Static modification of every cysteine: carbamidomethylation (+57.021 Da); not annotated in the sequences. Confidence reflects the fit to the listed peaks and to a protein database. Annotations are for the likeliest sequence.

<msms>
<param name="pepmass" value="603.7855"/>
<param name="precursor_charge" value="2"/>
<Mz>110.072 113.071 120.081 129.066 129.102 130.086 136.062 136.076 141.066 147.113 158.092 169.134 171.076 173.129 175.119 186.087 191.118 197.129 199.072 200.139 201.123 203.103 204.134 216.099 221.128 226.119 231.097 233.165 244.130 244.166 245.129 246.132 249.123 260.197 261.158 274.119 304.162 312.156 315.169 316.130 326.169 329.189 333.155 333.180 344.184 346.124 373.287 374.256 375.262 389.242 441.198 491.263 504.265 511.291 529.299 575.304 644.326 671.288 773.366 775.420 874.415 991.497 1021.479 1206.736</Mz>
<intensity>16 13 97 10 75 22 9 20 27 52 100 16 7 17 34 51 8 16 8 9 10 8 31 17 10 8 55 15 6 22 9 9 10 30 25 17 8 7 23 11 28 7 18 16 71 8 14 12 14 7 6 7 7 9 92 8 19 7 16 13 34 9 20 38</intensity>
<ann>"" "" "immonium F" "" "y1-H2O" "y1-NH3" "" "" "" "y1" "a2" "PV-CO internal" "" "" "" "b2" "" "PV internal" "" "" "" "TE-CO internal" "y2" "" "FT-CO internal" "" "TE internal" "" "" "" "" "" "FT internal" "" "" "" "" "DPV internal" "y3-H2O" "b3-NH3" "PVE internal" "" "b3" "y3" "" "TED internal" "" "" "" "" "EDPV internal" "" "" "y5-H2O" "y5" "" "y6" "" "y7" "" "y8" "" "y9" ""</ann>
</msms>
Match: NAFTEDPVEGK
Est. probability: 0.99
PTMs: none
Mass error: +0.0 ppm
Intensity explained: 60%
Cleavages seen: 8 of 10
Measured neutral mass: 1205.556 Da

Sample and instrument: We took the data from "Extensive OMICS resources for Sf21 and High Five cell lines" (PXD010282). Species listed for the study: Spodoptera frugiperda and Trichoplusia ni. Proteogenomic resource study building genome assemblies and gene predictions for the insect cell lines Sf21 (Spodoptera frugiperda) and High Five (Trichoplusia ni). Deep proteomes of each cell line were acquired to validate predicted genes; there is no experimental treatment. The sample: strain: Sf21; material: cells; extract: tryptic peptides, high pH reversed-phase prefractionated; method: MaxQuant Andromeda peak list, HCD FTMS. Digestion was done with trypsin. Fragment m/z values are singly charged equivalents where a charge could be assigned, and as recorded otherwise.